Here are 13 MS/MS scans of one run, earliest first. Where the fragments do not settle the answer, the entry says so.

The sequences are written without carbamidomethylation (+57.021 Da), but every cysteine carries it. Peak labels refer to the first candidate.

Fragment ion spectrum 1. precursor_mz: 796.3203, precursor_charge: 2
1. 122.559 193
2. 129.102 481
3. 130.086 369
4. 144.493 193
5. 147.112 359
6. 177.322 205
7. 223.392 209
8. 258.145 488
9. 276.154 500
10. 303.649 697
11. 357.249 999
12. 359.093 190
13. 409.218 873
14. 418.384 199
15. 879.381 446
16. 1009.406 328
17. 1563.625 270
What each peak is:
129.102,y1-H2O+
130.086,y1-NH3+
147.112,y1+
258.145,y2-H2O+
276.154,y2+
1009.406,y9+
Best match: KDDSHSAEDSEDEK
P(correct): 60%
Competing matches: none close

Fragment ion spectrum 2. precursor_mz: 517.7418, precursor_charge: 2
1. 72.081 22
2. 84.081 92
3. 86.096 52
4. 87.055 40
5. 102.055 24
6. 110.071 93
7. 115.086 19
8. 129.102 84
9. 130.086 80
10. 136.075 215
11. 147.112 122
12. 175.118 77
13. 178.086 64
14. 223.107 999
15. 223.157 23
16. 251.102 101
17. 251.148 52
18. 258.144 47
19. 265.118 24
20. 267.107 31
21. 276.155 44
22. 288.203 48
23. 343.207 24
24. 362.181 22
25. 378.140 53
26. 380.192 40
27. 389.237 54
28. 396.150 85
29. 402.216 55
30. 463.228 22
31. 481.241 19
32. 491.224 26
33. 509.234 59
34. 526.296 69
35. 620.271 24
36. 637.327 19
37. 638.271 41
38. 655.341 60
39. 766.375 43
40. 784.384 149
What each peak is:
84.081,immonium K-NH3
86.096,immonium L/I
102.055,immonium E
110.071,immonium H
129.102,y1-H2O+
130.086,y1-NH3+
136.075,immonium Y
147.112,y1+
223.107,a2+
223.157,int(HL-CO)
251.102,b2+
251.148,int(HL)
258.144,y2-H2O+
267.107,int(EH)
276.155,y2+
362.181,int(EHL-H2O)
378.140,int(EEH-H2O)
380.192,int(EHL)
389.237,y3+
396.150,int(EEH)
509.234,p-NH3++
526.296,y4+
637.327,y5-H2O+
655.341,y5+
766.375,y6-H2O+
784.384,y6+
Best match: SYEEHLEK
P(correct): 99%
Competing matches: none close

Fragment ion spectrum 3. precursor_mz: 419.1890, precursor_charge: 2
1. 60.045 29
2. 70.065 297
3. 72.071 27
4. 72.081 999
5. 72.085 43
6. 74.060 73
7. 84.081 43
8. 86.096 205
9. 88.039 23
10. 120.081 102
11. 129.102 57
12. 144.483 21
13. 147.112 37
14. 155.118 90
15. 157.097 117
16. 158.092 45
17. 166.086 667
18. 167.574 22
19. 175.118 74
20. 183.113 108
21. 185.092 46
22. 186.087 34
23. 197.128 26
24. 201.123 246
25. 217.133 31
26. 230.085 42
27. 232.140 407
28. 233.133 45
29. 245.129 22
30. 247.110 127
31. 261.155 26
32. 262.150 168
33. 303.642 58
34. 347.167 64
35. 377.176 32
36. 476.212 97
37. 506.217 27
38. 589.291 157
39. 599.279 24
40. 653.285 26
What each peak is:
60.045,a1+
70.065,immonium P
88.039,immonium D
120.081,immonium F
157.097,a2+
158.092,y1-NH3+
175.118,y1+
185.092,b2+
262.150,y2+
377.176,y3+
506.217,y4+
653.285,y5+
Best match: SPFEDSR
P(correct): 99%
Competing matches: none close

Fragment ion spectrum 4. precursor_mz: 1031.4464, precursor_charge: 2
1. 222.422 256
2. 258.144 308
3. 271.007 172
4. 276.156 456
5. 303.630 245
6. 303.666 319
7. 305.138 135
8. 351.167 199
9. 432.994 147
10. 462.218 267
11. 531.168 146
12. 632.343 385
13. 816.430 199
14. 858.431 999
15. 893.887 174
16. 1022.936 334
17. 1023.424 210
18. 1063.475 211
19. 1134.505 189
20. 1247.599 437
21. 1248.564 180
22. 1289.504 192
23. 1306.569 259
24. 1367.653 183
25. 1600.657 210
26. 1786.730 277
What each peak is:
258.144,y2-H2O+
276.156,y2+
351.167,b3-H2O+
462.218,y4+
893.887,b16++
1022.936,p-NH3++
1063.475,y9+
1134.505,y10+
1306.569,y12+
1600.657,b14+
1786.730,b16+
Best match: [Gln->pyro-Glu]-QKEEEEATASERNDADEK
P(correct): 90%
Competing matches: none close

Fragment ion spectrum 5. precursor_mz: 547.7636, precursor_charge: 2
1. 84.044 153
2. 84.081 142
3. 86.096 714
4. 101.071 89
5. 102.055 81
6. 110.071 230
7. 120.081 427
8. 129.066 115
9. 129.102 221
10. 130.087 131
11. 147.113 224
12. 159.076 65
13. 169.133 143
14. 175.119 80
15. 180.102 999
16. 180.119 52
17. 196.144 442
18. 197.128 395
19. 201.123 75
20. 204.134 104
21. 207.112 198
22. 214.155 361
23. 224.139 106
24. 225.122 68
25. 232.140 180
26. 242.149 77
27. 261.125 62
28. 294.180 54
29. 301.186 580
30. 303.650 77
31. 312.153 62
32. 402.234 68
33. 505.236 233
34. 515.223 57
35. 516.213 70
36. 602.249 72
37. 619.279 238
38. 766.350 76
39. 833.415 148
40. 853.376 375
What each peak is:
84.044,immonium E-H2O
86.096,immonium L/I
101.071,a1+
102.055,immonium E
120.081,immonium F
175.119,y1+
201.123,int(IS)
214.155,a2+
224.139,b2-H2O+
225.122,b2-NH3+
232.140,y2+
242.149,b2+
301.186,a3+
312.153,b3-NH3+
505.236,y5+
602.249,y6-NH3+
619.279,y6+
766.350,y7+
853.376,y8+
Best match: QISFNGSEGR
P(correct): 99%
Competing matches: none close

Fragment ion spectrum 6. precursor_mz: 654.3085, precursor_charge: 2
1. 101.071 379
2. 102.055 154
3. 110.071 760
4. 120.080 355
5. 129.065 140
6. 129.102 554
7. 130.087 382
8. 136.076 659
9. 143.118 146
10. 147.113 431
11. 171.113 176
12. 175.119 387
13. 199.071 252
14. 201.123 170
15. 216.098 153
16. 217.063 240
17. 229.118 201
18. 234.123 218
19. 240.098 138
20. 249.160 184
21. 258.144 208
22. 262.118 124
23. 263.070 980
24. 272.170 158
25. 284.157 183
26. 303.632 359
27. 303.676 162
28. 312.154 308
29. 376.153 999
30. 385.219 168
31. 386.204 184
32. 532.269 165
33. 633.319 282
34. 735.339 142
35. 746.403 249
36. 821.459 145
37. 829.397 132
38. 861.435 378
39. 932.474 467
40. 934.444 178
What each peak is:
101.071,immonium Q
102.055,immonium E
129.102,y1-H2O+
130.087,y1-NH3+
147.113,y1+
199.071,b2-CH4SO+
258.144,y2-NH3+
263.070,b2+
312.154,b3-CH4SO+
376.153,b3+
385.219,y3-H2O+
386.204,y3-NH3+
532.269,y4+
633.319,y5+
746.403,y6+
861.435,y7+
932.474,y8+
Best match: M[Oxidation]DLADLTEQQK
P(correct): 99%
Competing matches: none close

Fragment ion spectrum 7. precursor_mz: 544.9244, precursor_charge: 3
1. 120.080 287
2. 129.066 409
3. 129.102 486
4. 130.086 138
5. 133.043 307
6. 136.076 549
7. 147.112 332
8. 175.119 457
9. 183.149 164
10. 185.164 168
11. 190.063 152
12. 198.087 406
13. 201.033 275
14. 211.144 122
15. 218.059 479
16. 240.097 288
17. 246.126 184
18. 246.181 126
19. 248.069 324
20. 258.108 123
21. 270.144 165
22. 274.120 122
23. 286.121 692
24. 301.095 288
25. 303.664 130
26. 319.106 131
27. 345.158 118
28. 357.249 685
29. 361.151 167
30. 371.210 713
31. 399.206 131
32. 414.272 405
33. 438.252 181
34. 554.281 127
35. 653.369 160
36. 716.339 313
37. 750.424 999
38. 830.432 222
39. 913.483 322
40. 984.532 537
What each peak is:
133.043,immonium C(cam)
136.076,immonium Y
175.119,y1+
190.063,a2+
218.059,b2+
301.095,int(CAS-H2O)
319.106,int(CAS)
345.158,int(CIA)
361.151,int(SCI)
653.369,y5+
750.424,y6+
913.483,y7+
984.532,y8+
Best match: GCASCIAYPHEVIR
P(correct): 90%
Competing matches: none close

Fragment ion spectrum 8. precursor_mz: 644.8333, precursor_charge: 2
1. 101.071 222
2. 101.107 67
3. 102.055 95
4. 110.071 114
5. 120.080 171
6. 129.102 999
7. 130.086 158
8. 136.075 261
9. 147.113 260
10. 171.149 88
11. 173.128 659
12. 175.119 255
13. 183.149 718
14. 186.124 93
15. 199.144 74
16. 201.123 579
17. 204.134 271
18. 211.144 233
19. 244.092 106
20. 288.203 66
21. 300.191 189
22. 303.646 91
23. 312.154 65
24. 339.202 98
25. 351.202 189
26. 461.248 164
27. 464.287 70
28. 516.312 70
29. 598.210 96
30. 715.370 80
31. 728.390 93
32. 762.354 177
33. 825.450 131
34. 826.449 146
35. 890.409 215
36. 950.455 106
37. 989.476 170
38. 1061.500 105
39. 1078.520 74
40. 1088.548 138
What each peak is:
101.071,immonium Q
173.128,a2+
175.119,y1+
201.123,b2+
300.191,b3+
461.248,y4+
762.354,y6+
890.409,y7+
989.476,y8+
1088.548,y9+
Best match: TVVVQWDQGTR
P(correct): 98%
Competing matches: none close
Further peaks fit a co-eluting peptide: PLQDQNELFGK, 2+, precursor 644.83. Ions: y1+ 147.113, y2+ 204.134, b2+ 211.144, b3+ 339.202, y3+ 351.202, y4+ 464.287, y8+ 950.455, y9+ 1078.520

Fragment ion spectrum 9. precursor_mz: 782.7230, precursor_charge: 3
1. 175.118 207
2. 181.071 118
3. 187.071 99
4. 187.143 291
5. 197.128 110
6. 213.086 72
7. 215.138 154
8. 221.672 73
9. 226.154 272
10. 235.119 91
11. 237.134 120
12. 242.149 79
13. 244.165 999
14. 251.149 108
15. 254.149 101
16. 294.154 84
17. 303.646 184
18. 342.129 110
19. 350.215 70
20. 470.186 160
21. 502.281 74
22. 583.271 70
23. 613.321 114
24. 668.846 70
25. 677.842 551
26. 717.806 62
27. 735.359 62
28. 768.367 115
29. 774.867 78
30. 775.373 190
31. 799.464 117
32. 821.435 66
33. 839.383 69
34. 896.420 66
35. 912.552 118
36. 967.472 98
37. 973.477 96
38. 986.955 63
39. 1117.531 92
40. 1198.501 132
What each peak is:
187.143,a2+
197.128,b2-H2O+
215.138,b2+
226.154,y2-H2O+
244.165,y2+
254.149,b3-H2O+
350.215,int(VHI)
717.806,b14++
799.464,y7+
821.435,y15++
912.552,y8+
973.477,y18++
Best match: LTGEGSCPHSGDVHIQINSIPK
P(correct): 90%
Competing matches: none close

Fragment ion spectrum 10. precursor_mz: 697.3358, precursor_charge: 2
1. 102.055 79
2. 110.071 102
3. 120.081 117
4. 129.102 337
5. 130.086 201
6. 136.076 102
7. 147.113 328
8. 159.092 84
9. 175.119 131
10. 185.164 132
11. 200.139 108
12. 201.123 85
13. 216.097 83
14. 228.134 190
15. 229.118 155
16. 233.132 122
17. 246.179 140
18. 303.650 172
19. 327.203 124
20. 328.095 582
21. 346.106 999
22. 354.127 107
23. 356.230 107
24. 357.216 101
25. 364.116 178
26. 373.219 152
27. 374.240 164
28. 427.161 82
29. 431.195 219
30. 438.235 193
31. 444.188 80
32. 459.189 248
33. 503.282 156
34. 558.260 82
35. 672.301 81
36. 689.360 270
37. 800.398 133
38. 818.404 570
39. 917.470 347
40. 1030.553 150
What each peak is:
102.055,a1+
129.102,y1-H2O+
130.086,y1-NH3+
147.113,y1+
159.092,immonium W
200.139,int(QV-CO)
201.123,int(VE-CO)
228.134,int(QV)
229.118,int(VE)
246.179,y2+
346.106,b3-H2O+
356.230,y3-H2O+
357.216,y3-NH3+
364.116,b3+
374.240,y3+
444.188,int(WEQ)
459.189,b4-H2O+
503.282,y4+
558.260,b5-H2O+
689.360,y5+
800.398,y6-H2O+
818.404,y6+
917.470,y7+
1030.553,y8+
Best match: ESM[Oxidation]LVEWEQVK
P(correct): 99%
Competing matches: none close

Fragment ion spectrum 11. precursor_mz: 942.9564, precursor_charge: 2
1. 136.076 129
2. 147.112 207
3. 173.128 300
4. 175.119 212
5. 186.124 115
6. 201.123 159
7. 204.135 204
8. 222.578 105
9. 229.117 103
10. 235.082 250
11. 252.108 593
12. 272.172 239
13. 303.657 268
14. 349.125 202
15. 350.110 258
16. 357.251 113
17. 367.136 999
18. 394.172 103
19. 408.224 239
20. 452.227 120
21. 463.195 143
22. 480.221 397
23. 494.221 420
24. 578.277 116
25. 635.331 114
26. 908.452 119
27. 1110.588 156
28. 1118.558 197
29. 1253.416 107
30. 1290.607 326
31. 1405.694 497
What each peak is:
147.112,y1+
186.124,y2-H2O+
201.123,int(DL-CO)
204.135,y2+
229.117,int(DL)
235.082,b2-NH3+
252.108,b2+
349.125,b3-H2O+
350.110,b3-NH3+
367.136,b3+
408.224,y4+
452.227,a4+
463.195,b4-NH3+
480.221,b4+
908.452,y9+
1118.558,y11-H2O+
1405.694,y14+
Best match: NHDLPATEVDASNIGFGK
P(correct): 90%
Competing matches: none close

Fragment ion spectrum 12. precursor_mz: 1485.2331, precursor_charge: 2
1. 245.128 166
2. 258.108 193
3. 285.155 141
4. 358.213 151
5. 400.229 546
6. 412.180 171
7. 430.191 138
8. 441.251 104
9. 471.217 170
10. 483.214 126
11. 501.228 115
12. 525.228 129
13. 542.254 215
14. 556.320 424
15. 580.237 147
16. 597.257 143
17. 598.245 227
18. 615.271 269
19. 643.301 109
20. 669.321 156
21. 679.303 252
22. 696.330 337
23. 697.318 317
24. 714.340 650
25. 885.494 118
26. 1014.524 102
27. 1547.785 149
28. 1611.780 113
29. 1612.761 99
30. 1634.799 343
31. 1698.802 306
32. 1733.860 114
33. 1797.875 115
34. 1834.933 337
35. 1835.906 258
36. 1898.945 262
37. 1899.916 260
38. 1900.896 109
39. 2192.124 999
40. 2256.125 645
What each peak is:
245.128,int(PF)
258.108,int(AGE)
285.155,int(ANV)
358.213,int(PFI)
400.229,y4+
412.180,b5-H2O+
430.191,b5+
483.214,b6-H2O+
501.228,b6+
556.320,y6+
597.257,b7-H2O+
598.245,b7-NH3+
615.271,b7+
696.330,b8-H2O+
697.318,b8-NH3+
714.340,b8+
885.494,y9-CH4SO+
1547.785,y15-CH4SO+
1611.780,y15+
1698.802,y16+
1797.875,y17+
1834.933,y18-CH4SO+
1898.945,y18+
2192.124,y21-CH4SO+
2256.125,y21+
Best match: ATAGEANVPFITVSGSEFLEM[Oxidation]FVGVGPAR
P(correct): 90%
Competing matches: none close

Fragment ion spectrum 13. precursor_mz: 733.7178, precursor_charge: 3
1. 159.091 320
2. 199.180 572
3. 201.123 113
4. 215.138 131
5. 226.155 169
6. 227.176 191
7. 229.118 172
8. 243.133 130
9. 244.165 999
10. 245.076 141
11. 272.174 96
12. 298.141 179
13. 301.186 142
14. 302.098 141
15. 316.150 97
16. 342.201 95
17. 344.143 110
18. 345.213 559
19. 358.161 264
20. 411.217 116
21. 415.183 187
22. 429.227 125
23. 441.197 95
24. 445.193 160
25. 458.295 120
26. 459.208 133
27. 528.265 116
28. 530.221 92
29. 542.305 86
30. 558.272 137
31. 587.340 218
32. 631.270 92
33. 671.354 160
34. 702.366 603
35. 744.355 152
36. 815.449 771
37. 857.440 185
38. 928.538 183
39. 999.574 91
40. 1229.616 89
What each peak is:
159.091,immonium W
199.180,a2+
201.123,int(SL)
215.138,int(IT)
226.155,y2-H2O+
227.176,b2+
229.118,int(ID)
243.133,int(LE)
244.165,y2+
245.076,int(DE)
298.141,int(IDS-H2O)
302.098,int(DDA)
316.150,int(IDS)
342.201,b3+
344.143,int(LDD)
345.213,y3+
358.161,int(IDE)
411.217,b4-H2O+
415.183,int(LDDA)
429.227,b4+
445.193,int(DSLE)
458.295,y4+
459.208,int(DEIT)
530.221,int(WLDD)
587.340,y5+
671.354,b6+
702.366,y6+
815.449,y7+
857.440,b7+
928.538,y8+
999.574,y9+
1229.616,y11+
Best match: IIDSLEWLDDAIIDEITPK
P(correct): 99%
Competing matches: none close

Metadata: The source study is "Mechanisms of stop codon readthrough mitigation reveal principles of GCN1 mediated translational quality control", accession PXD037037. The study covers Caenorhabditis elegans and Homo sapiens. Enzymatic digestion was performed using trypsin. Acquisition details: instrument Q Exactive HF, fragmentation HCD.